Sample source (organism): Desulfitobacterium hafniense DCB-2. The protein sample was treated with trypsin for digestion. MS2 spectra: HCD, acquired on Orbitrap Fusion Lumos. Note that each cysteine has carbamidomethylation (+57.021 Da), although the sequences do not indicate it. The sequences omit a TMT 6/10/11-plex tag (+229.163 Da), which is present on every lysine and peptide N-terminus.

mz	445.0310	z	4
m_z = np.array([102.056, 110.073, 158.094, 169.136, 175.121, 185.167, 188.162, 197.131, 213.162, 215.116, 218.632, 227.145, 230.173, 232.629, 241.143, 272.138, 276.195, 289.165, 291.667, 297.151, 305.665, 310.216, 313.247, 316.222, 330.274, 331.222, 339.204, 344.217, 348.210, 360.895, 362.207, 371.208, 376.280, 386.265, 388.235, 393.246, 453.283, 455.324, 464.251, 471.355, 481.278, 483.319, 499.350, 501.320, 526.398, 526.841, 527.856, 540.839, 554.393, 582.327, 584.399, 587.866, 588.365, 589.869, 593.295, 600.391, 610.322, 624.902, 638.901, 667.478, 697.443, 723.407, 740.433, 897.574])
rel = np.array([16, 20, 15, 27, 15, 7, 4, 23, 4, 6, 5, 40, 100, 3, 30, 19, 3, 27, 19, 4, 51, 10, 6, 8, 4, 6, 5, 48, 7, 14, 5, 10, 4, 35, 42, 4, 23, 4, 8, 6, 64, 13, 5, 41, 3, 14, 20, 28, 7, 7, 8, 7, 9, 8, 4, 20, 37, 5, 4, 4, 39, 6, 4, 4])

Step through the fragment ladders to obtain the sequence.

With a charge of 4+, the precursor at m/z 445.0310 amounts to 1776.095 Da as a neutral molecule.

y ions in order from the C-terminus, measured from water plus a proton (19.018):
y1 175.121: +156.103 = R
y(n) 289.165: +114.044 = a mass that would fit N, or G + G
y(n) 388.235: +99.070 = V
y(n) 501.320: +113.085 = L/I
y(n) 600.391: +99.071 = V
y(n) 697.443: +97.052 = P
MH+ exceeds the last y ion by 1079.66, corresponding to a stretch of undetermined residues

b-ion series, N-terminus onward, starting at 1.007 (a proton):
b1 344.217: +343.210 = N with the terminal +229.16
b2 481.278: +137.061 = H
b3 610.322: +129.044 = E
b4 723.407: +113.085 = L/I

The complement of y 697.443 lies 357.26 from b 723.407: K(+229.16)

So far the sequence reads NHELKPVLV[114.044 Da]R, with masses in place of the unread parts. I and L are not distinguished.

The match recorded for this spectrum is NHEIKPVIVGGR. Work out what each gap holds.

Gap 114.044 -> GG (114.043)
The peptide's calculated mass is 1776.078 Da.

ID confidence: 99%
What each peak is:
- cleaved tag, 230.173
- b2, 481.278
- b3++, 305.665
- b1, 344.217
- y4, 388.235
- y5, 501.320
- y7, 697.443
- b3, 610.322
- b2++, 241.143
- b5++, 540.839
- PV-CO internal, 169.136
- y3, 289.165
- PV internal, 197.131
- a2, 453.283
- y8++, 527.856
- immonium H, 110.073
- y6, 600.391
- y3-NH3, 272.138
- immonium E, 102.056
- y1, 175.121
- y1-NH3, 158.094
- b5+++, 360.895
- PVI internal, 310.216
- y4-NH3, 371.208
- a1, 316.222
- b2-NH3, 464.251
- y9++, 584.399
- a3, 582.327
- VI-CO internal, 185.167
- KPV internal, 554.393
- y2-NH3, 215.116
- IK internal, 471.355
- b4, 723.407
- b4++, 362.207
- VI internal, 213.162
- IKPV internal, 667.478
- b6+++, 393.246
- KP internal, 455.324
- b3-NH3++, 297.151
- b7++, 638.901
- b3-NH3, 593.295
- b2-NH3++, 232.629